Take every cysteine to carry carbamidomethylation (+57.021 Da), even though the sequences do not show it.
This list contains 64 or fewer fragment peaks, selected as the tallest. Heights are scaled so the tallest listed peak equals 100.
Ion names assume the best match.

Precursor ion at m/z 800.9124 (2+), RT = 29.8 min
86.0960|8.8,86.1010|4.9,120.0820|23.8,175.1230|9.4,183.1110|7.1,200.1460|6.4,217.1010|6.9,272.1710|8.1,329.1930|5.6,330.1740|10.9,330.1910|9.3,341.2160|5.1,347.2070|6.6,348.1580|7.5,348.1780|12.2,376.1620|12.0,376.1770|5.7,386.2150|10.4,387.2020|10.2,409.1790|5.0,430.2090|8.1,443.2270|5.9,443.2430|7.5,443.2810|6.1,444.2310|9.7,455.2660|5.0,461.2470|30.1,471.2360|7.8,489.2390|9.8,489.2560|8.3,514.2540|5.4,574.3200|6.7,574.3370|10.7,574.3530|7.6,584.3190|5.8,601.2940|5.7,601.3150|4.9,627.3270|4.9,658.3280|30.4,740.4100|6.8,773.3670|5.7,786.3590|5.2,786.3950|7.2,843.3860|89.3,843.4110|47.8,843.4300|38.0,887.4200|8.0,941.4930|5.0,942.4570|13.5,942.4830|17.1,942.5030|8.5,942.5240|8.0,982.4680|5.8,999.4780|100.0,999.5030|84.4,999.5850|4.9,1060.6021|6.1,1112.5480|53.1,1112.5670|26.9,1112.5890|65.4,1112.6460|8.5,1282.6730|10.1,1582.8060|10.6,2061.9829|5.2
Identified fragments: y11 999.5030, y12 1112.5890, y9 843.4110, y7 658.3280, imm F 120.0820, y10 942.4830, b5 376.1620, y14 1282.6730, b6 489.2390, y1 175.1230, imm L/I 86.0960, y2 272.1710, b6-H2O 471.2360, y4 443.2430, y8 786.3950, b9-H2O 740.4100, y11-NH3 982.4680, b7-H2O 584.3190, y3 329.1930, y6 601.3150
Sequence: GGFGGILGVGQGSANGPR
ID confidence: 99%
Next best: none found
PTMs: none
Chemical formula: C68H109N23O22
Calculated monoisotopic mass: 1599.8118 Da
Share of listed intensity explained: 38%
Cleavages seen: 13 of 17
Taxon: Streptomyces globisporus
Neutral mass: 1599.810 Da
Stretches of unproven order: G1-G4, S13-A14

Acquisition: organism=Streptomyces globisporus. Recorded for this sample: material: mycelium; setting: rhizosphere isolate of wild medicinal plants; medium: ISP-4 broth; time: 3 days growth; extract: intracellular proteins, tryptic digest. Peptides were produced with trypsin as the protease. Instrument used: TripleTOF 5600.